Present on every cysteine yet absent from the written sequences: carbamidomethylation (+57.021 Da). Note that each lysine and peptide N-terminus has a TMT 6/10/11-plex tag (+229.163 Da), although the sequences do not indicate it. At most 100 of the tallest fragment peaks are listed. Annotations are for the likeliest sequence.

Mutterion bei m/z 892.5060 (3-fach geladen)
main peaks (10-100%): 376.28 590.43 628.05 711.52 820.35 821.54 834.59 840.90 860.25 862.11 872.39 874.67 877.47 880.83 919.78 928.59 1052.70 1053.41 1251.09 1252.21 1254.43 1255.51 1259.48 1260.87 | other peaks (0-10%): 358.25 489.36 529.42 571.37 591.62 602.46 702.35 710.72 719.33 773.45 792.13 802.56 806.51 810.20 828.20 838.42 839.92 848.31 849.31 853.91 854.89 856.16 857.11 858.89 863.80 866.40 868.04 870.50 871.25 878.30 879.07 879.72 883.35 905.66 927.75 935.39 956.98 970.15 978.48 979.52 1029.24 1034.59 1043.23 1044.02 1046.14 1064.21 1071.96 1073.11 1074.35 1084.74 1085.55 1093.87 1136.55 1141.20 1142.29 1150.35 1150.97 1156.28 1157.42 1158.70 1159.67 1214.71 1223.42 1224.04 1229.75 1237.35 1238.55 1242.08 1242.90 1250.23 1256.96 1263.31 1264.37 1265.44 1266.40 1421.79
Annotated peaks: y1 at 376.28, y2 at 489.36, b3 at 571.37, y3 at 590.43, y3 13C at 591.62, b9²⁺ at 628.05, y8²⁺ at 711.52, y4 at 719.33, b10²⁺ at 806.51, y5 at 820.35, y5 13C at 821.54, y10-H2O²⁺ at 839.92, b11-H2O²⁺ at 862.11, b6 at 866.40, b11²⁺ at 871.25, y11²⁺ at 905.66, b12²⁺ at 928.59, y6 at 935.39, b7 at 979.52, b14²⁺ or y14-H2O²⁺ at 1044.02, y14²⁺ at 1053.41, b15²⁺ at 1093.87, y16²⁺ at 1159.67, b9 at 1254.43, b9 13C at 1255.51, y8 at 1421.79
Sequence: QGRPVVICDKEDTETIK (0.99)
PTMs: only the fixed ones; Elemental formula: C107[13C]12H202N27[15N]3O36S; Monoisotopic mass: 2674.4932 Da; Mass error: +1.1 ppm; Explained intensity: 45%; Order not shown by the fragments: G2-R3, P4-V6, C8-D9

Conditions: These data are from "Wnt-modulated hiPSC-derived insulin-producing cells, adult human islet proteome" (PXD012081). Species sampled: Homo sapiens. Experimental condition: run type: fraction series; material: hiPSC-derived pancreatic endocrine cells and adult pancreatic islets (mixed in TMT pool); extract: basic pH reversed-phase peptide fraction. enzyme=trypsin. Fragment spectra were generated by CID and measured on Orbitrap Fusion. Fragment masses are of low resolution, good to about 0.5 m/z.